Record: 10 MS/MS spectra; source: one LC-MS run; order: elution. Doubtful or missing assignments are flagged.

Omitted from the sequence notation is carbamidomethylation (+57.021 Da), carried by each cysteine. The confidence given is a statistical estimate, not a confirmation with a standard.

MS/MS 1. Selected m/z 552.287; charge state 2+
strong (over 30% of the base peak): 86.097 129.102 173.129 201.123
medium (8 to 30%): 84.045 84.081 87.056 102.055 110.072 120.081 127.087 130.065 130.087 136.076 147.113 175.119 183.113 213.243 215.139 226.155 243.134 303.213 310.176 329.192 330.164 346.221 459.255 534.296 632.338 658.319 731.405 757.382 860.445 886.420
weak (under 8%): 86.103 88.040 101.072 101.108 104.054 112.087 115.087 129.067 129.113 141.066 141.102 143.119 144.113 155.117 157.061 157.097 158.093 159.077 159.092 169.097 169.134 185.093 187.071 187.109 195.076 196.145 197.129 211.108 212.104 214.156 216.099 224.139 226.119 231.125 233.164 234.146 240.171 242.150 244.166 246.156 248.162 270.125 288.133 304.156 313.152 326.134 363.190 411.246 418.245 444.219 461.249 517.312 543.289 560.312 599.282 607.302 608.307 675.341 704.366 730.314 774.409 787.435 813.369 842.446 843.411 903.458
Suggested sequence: SLEVDVDK(+43.01)R
Chance of being right: 90%
Could also be: none
Bonds covered: 7 of 8 | Precursor neutral mass: 1102.559 Da
Ions assigned: 84.045 [immonium E-H2O]; 86.097 [immonium L/I]; 88.040 [immonium D]; 102.055 [immonium E]; 112.087 [immonium R-NH3]; 129.113 [immonium R]; 158.093 [y1-NH3]; 173.129 [a2]; 175.119 [y1]; 183.113 [b2-H2O]; 201.123 [b2]; 329.192 [y2-NH3]; 330.164 [b3]; 346.221 [y2]; 444.219 [y3-NH3]; 461.249 [y3]; 543.289 [precursor-H2O++]; 560.312 [y4]; 658.319 [y5-NH3]; 675.341 [y5]; 757.382 [y6-NH3]; 774.409 [y6]; 886.420 [y7-NH3]; 903.458 [y7]

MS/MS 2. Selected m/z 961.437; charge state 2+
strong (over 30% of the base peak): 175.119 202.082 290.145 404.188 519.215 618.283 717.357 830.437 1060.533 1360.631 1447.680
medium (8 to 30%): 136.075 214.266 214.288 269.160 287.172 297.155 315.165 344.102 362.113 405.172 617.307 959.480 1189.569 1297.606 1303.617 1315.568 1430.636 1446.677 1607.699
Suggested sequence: GGSLCSGNETELVVNN(+0.98)DR
Chance of being right: 90%
Could also be: GGSLCSGNETELVVN(+0.98)NDR [10%]
Too few site-determining ions to place the modification firmly.
Bonds covered: 15 of 17 | Precursor neutral mass: 1920.859 Da
Ions assigned for the first candidate: 175.119 [y1]; 202.082 [b3]; 287.172 [a4]; 290.145 [y2]; 297.155 [b4-H2O]; 315.165 [b4]; 405.172 [y3]; 519.215 [y4]; 618.283 [y5]; 717.357 [y6]; 830.437 [y7]; 959.480 [y8]; 1060.533 [y9]; 1189.569 [y10]; 1303.617 [y11]; 1360.631 [y12]; 1430.636 [y13-NH3]; 1447.680 [y13]; 1607.699 [y14]

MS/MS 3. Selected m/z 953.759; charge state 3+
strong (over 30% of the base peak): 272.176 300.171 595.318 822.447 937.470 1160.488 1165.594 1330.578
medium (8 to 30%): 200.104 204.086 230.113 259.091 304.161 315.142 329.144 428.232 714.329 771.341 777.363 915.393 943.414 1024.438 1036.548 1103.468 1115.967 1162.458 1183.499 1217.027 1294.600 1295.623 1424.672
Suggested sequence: LWQAETQDGEM(+15.99)EEEEVDGGIYKER picked at isotope +2
Chance of being right: 90%
Could also be: none
Bonds covered: 10 of 23 | Precursor neutral mass: 2858.255 Da (M+2 peak)
Ions assigned: 200.104 [int QA]; 230.113 [int TQ]; 259.091 [int EE]; 272.176 [a2]; 300.171 [b2]; 304.161 [y2]; 329.144 [int QAE]; 428.232 [b3]; 595.318 [y4]; 822.447 [y7]; 915.393 [y23+++]; 937.470 [y8]; 943.414 [y16++]; 1036.548 [y9]; 1165.594 [y10]

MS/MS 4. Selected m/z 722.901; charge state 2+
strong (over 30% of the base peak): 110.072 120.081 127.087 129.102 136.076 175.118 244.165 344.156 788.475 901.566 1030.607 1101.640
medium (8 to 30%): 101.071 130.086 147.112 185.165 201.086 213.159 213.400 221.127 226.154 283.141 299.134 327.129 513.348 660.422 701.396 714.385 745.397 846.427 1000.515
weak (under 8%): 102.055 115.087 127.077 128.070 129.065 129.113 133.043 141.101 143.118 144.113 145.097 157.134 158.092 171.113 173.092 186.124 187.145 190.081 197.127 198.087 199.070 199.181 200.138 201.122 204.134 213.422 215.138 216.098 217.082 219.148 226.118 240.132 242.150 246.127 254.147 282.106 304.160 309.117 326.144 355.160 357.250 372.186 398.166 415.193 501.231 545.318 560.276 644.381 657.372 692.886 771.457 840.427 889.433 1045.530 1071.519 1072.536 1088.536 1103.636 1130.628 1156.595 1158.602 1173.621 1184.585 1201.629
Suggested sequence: DGK(+43.01)AELQFRIPK
Chance of being right: 90%
Could also be: none
Bonds covered: 9 of 11 | Precursor neutral mass: 1443.787 Da
Ions assigned: 101.071 [immonium Q]; 102.055 [immonium E]; 120.081 [immonium F]; 129.102 [y1-H2O]; 129.113 [immonium R]; 130.086 [y1-NH3]; 147.112 [y1]; 173.092 [int AE-CO]; 201.086 [int AE]; 226.154 [y2-H2O]; 242.150 [int LQ]; 244.165 [y2]; 326.144 [b3-H2O]; 327.129 [b3-NH3]; 344.156 [b3]; 357.250 [y3]; 372.186 [int K(+43.01)AE]; 398.166 [b4-NH3]; 415.193 [b4]; 513.348 [y4]; 545.318 [int LQFR]; 660.422 [y5]; 714.385 [precursor-NH3++]; 771.457 [y6-NH3]; 788.475 [y6]; 901.566 [y7]; 1030.607 [y8]; 1071.519 [b9-NH3]; 1088.536 [b9]; 1101.640 [y9]; 1201.629 [b10]

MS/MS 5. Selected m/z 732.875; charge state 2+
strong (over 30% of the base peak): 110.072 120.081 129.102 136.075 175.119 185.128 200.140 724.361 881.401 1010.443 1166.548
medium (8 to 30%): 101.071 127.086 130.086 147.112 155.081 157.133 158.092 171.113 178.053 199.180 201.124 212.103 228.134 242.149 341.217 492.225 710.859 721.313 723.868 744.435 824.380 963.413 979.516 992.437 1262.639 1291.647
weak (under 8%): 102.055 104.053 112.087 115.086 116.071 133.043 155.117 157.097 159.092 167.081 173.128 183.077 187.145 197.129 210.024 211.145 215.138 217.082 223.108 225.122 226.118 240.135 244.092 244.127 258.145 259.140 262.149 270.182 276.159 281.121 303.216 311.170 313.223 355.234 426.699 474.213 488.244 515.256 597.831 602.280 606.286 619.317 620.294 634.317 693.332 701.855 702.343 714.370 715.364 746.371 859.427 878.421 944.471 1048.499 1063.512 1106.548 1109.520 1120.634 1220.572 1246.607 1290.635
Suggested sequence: LAIGVEGGFQTDEK picked at isotope +1
Chance of being right: 99%
Could also be: none
Bonds covered: 10 of 13 | Precursor neutral mass: 1463.735 Da (M+1 peak)
Ions assigned: 101.071 [immonium Q]; 102.055 [immonium E]; 120.081 [immonium F]; 129.102 [y1-H2O]; 130.086 [y1-NH3]; 147.112 [y1]; 157.133 [a2]; 185.128 [b2]; 242.149 [int AIG]; 244.092 [int EGG]; 258.145 [y2-H2O]; 270.182 [int IGV]; 276.159 [y2]; 341.217 [int AIGV]; 355.234 [b4]; 474.213 [y4-H2O]; 492.225 [y4]; 602.280 [y5-H2O]; 620.294 [y5]; 723.868 [precursor-NH3++]; 824.380 [y7]; 881.401 [y8]; 992.437 [y9-H2O]; 1010.443 [y9]; 1109.520 [y10]; 1166.548 [y11]

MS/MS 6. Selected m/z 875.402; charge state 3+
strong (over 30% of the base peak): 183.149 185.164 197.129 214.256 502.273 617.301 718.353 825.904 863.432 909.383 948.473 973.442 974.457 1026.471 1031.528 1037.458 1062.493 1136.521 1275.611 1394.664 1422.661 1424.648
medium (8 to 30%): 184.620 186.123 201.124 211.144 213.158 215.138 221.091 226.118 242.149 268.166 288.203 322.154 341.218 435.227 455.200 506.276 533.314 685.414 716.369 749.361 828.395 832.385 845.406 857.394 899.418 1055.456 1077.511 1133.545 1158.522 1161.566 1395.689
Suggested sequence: VYSTRYEYVGGFYGACNEALM(+15.99)R picked at isotope +2
Chance of being right: 90%
Could also be: none
Bonds covered: 10 of 21 | Precursor neutral mass: 2623.184 Da (M+2 peak)
Ions assigned: 322.154 [y2]; 455.200 [y7++]; 506.276 [y4]; 617.301 [y5-H2O]; 749.361 [y6]; 857.394 [b15++]; 899.418 [b7]; 909.383 [y7]; 1037.458 [y9]; 1062.493 [b8]; 1136.521 [y10-CH4SO]; 1161.566 [b9]; 1275.611 [b11]; 1422.661 [b12]

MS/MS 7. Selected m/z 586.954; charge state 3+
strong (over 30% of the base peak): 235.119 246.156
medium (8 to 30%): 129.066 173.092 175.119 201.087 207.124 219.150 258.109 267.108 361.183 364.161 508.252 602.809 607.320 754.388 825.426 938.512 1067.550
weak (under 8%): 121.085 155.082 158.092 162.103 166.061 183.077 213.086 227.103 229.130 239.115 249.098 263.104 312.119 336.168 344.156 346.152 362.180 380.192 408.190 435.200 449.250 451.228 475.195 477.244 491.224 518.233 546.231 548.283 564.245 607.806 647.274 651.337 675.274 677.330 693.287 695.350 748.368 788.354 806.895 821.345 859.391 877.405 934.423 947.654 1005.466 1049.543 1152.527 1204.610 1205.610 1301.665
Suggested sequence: no reliable match
Precursor neutral mass: 1757.840 Da

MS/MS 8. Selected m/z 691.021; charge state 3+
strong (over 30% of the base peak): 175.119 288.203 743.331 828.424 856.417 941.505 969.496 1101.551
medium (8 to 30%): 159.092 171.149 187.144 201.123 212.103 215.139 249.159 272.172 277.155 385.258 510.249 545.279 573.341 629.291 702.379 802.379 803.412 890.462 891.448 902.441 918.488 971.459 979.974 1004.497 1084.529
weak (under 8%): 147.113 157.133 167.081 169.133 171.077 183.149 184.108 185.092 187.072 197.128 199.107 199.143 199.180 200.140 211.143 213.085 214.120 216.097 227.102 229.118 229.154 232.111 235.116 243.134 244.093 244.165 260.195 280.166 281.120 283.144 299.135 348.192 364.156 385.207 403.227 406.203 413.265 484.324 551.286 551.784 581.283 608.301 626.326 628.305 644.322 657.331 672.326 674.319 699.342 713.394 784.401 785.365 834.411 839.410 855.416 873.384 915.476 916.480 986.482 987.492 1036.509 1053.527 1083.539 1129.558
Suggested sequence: DLRDENIIPNSTEGIDLR picked at isotope +1
Chance of being right: 99%
Could also be: none
Bonds covered: 13 of 17 | Precursor neutral mass: 2070.041 Da (M+1 peak)
Ions assigned: 175.119 [y1]; 183.149 [int IP-CO]; 184.108 [b3-H2O++]; 187.072 [int EG]; 201.123 [a2]; 211.143 [int IP]; 212.103 [int PN]; 216.097 [int EN-CO]; 229.118 [b2]; 244.093 [int EN]; 288.203 [y2]; 299.135 [int PNS]; 403.227 [y3]; 551.286 [y10++]; 551.784 [y10++ 13C]; 573.341 [y5]; 629.291 [b5]; 702.379 [y6]; 743.331 [b6]; 803.412 [y7]; 828.424 [a7]; 834.411 [b15++]; 856.417 [b7]; 890.462 [y8]; 941.505 [a8]; 969.496 [b8]; 986.482 [y9-H2O]; 987.492 [y9-NH3]; 1004.497 [y9]; 1083.539 [y10-H2O]; 1084.529 [y10-NH3]; 1101.551 [y10]

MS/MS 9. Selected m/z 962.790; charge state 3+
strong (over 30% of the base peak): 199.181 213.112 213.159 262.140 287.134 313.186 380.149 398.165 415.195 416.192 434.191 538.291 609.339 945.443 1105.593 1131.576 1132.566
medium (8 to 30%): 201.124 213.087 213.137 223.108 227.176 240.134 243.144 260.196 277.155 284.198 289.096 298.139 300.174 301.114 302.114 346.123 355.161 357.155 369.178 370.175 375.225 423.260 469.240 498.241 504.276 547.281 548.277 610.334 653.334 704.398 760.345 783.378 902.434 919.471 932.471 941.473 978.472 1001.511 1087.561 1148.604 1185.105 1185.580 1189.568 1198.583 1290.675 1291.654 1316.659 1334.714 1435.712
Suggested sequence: LLGDTEDWLYDEGENQNKQVYIDK picked at isotope +1
Chance of being right: 90%
Could also be: none
Bonds covered: 8 of 23 | Precursor neutral mass: 2885.348 Da (M+1 peak)
Ions assigned: 199.181 [a2]; 227.176 [b2]; 262.140 [y2]; 284.198 [b3]; 375.225 [y3]; 504.276 [y8++]; 538.291 [y4]; 978.472 [y16++]; 1435.712 [y12]

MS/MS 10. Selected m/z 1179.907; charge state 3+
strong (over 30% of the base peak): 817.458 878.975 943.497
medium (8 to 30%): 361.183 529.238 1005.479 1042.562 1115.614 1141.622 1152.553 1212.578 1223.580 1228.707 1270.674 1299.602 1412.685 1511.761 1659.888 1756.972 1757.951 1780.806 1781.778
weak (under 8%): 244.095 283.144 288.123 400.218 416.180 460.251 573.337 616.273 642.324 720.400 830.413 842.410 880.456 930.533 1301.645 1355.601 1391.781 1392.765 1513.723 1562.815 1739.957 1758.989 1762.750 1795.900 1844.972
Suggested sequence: NGTDRNALYFACFYSPPGNYIGQLPFIVGER picked at isotope +1
Chance of being right: 99%
Could also be: none
Bonds covered: 16 of 30 | Precursor neutral mass: 3536.699 Da (M+1 peak)
Ions assigned: 361.183 [y3]; 460.251 [y4]; 529.238 [int PPGNY]; 573.337 [y5]; 642.324 [int PPGNYI]; 720.400 [y6]; 817.458 [y7]; 842.410 [b8]; 878.975 [y16++]; 930.533 [y8]; 1005.479 [b9]; 1115.614 [y10]; 1152.553 [b10]; 1223.580 [b11]; 1228.707 [y11]; 1391.781 [y12]; 1562.815 [y14]; 1659.888 [y15]; 1756.972 [y16]; 1762.750 [b15-H2O]; 1780.806 [b15]

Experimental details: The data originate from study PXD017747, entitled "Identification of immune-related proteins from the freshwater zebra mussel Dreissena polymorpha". The sample was prepared from Dreissena polymorpha. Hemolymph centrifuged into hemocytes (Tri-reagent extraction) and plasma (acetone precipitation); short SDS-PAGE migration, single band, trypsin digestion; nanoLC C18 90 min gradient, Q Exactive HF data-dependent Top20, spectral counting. Digestion enzyme: trypsin. Acquisition was done on Q Exactive HF.